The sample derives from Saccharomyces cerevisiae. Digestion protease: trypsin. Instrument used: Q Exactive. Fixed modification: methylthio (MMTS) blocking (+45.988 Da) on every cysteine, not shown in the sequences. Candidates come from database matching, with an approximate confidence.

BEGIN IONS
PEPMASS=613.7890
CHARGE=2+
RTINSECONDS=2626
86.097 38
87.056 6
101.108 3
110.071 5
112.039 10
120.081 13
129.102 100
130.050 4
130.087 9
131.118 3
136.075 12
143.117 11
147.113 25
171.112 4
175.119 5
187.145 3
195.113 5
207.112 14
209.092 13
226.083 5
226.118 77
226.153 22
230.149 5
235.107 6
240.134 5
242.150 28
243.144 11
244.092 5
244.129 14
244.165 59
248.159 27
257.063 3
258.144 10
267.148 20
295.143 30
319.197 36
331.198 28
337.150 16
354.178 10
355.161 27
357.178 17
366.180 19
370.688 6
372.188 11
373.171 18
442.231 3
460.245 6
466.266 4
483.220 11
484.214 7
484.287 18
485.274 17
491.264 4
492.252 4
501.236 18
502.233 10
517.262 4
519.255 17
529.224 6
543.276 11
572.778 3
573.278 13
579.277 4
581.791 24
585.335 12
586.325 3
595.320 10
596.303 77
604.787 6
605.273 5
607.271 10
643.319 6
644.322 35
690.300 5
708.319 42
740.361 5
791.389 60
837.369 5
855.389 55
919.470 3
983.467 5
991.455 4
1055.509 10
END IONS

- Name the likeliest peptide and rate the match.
  [Acetyl]-SNKFTM[Oxidation]ESPK
Match confidence: 99%

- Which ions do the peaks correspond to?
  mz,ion
87.056,imm. N
101.108,imm. K
120.081,imm. F
129.102,y1-H2O
130.050,b1
130.087,y1-NH3
147.113,y1
226.083,b2-H2O
226.153,y2-H2O
244.092,b2
244.165,y2
331.198,y3
354.178,b3-H2O
355.161,b3-NH3
372.188,b3
442.231,y4-H2O
460.245,y4
491.264,a4
492.252,y8(2+)
501.236,b4-H2O
502.233,b4-NH3
519.255,b4
543.276,y5-CH4SO
581.791,p-CH4SO(2+)
604.787,p-H2O(2+)
605.273,p-NH3(2+)
607.271,y5
644.322,y6-CH4SO
690.300,y6-H2O
708.319,y6
791.389,y7-CH4SO
837.369,y7-H2O
855.389,y7

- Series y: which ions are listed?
  y1, y2, y3, y4, y5, y6, y7 and y8.

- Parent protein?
  High-affinity nicotinic acid transporter (TNA1, P53322), residues 2 to 11.